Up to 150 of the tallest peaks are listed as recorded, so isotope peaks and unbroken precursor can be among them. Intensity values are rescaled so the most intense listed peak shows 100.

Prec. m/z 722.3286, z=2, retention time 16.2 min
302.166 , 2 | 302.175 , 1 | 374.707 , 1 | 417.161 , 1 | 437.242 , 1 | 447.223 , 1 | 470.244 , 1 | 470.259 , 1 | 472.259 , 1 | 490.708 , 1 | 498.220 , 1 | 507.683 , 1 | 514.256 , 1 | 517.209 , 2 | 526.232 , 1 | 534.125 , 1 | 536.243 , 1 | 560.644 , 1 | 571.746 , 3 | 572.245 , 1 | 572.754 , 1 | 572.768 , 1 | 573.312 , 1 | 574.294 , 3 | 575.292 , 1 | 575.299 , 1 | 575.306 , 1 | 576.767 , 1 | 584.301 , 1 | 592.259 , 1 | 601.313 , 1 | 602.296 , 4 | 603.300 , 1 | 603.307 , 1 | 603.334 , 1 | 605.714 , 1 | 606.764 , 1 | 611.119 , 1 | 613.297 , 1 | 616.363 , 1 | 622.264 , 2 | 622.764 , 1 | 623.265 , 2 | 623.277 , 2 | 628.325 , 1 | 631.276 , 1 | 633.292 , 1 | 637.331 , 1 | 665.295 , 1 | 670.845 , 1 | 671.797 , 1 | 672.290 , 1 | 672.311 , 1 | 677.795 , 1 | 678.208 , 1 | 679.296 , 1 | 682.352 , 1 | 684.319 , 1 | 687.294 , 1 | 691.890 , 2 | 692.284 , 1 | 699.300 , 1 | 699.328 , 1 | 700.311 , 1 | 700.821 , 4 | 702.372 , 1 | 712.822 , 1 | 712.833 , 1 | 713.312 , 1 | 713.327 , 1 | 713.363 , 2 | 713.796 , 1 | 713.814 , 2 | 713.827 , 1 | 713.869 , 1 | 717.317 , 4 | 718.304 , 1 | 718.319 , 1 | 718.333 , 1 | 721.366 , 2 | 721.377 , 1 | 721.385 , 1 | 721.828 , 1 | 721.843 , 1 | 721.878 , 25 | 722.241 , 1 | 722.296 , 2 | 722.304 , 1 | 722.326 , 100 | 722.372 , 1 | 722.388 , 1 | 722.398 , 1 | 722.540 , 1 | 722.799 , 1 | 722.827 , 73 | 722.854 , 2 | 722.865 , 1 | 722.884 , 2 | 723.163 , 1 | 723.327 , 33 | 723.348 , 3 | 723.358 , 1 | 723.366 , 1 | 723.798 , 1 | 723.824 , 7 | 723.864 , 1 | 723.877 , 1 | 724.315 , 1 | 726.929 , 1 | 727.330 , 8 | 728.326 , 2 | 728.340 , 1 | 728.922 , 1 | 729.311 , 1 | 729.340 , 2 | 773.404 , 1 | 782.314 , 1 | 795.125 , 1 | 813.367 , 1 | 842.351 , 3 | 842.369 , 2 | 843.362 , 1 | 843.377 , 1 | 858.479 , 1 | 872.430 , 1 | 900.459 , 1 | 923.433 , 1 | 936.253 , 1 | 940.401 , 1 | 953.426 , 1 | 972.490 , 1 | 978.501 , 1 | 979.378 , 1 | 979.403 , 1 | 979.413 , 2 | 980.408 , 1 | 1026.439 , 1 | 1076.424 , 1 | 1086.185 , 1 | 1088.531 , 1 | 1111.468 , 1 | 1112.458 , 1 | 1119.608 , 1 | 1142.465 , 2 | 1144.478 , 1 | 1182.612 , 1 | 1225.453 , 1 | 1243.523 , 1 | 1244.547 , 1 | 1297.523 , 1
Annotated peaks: 470.244 y_4 | 727.330 y_6 +PC[+57.0215] | 842.351 y_7 +D | 979.413 y_8 +H | 1142.465 y_9 +Y | 571.746 y_9++ | 1243.523 y_10 +T | 622.264 y_10++ | 671.797 y_11++ +V | 302.175 b_3 +TVT | 602.296 b_5 +YH | 717.317 b_6 +D | 1111.468 b_9 +PC[+57.0215]H | 606.764 b_10++ +T | 447.223 b_4-H2O | 699.300 b_6-H2O | 574.294 a_5 | 713.327 parent-H2O++ | 713.814 parent-NH3++ | 722.326 parent++ | 572.245 y_9++ M+1 | 575.292 a_5 M+1 | 575.299 a_5 M+1 | 603.300 b_5 M+1 | 622.764 y_10++ M+1 | 623.265 y_10++ M+2 | 718.319 b_6 M+1 | 728.340 y_6 M+1 | 980.408 y_8 M+1
Proposed sequence: TVTYHDPC[+57.0215]HTGR
P(correct): 0.99
PTMs: carbamidomethylation on C8 | Calculated mass: 1442.6361 Da | Bond coverage: 9 of 11 | Source protein: Dihydromethanophenazine:CoB--CoM heterodisulfide reductase subunit D (NEF87_004857, A0ABY6HYH4) | Residues: 300-311 | Neutral mass: 1442.643 Da

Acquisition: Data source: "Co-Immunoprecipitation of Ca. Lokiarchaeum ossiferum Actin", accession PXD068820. Sample source (organism): Candidatus Lokiarchaeum ossiferum. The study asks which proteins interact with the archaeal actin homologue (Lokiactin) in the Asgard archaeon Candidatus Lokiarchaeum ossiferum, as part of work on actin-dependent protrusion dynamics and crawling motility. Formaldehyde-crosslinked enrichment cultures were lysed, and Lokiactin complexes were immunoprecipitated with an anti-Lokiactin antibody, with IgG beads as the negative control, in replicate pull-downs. The sample: material: formaldehyde-crosslinked cell lysate; treatment: anti-Lokiactin antibody pull-down; extract: immunoprecipitation, on-bead digest. Peptides were produced with trypsin as the protease. The spectra were recorded on timsTOF HT.